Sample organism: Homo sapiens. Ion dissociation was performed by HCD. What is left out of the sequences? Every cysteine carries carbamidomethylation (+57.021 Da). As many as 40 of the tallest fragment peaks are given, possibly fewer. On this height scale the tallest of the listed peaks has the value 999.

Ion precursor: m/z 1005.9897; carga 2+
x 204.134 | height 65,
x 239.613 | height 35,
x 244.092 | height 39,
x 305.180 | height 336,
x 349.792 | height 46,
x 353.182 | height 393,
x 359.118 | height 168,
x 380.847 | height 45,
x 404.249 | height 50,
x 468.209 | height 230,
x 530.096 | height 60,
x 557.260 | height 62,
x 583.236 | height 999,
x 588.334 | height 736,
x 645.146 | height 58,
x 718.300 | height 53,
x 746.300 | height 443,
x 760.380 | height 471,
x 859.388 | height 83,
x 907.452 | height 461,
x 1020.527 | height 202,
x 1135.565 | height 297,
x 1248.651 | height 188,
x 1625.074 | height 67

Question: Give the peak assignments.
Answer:
y2 +GK 204.134
y3 +T 305.180
y4 +V 404.249
y6 +PS 588.334
y8 +GD 760.380
y9 +F 907.452
y10 +L 1020.527
y11 +D 1135.565
y12 +L 1248.651
b3-NH3 353.182
b4-NH3 468.209
b5-NH3 583.236
b6-NH3 746.300
b7-NH3 859.388
internal-QD 244.092
internal-QDD 359.118

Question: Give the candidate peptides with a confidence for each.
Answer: QIQDDYLDLFGDPSVTGK (99%)

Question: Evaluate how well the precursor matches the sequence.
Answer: The expected m/z is 1005.9864, making the error +3.3 ppm.

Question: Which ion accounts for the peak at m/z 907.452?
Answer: That peak, m/z 907.452, is y9: the last 9 residues (FGDPSVTGK), charge 1+.

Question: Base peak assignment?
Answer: The ion b5-NH3 accounts for m/z 583.236: the first 5 residues (QIQDD), charge 1+ after loss of ammonia.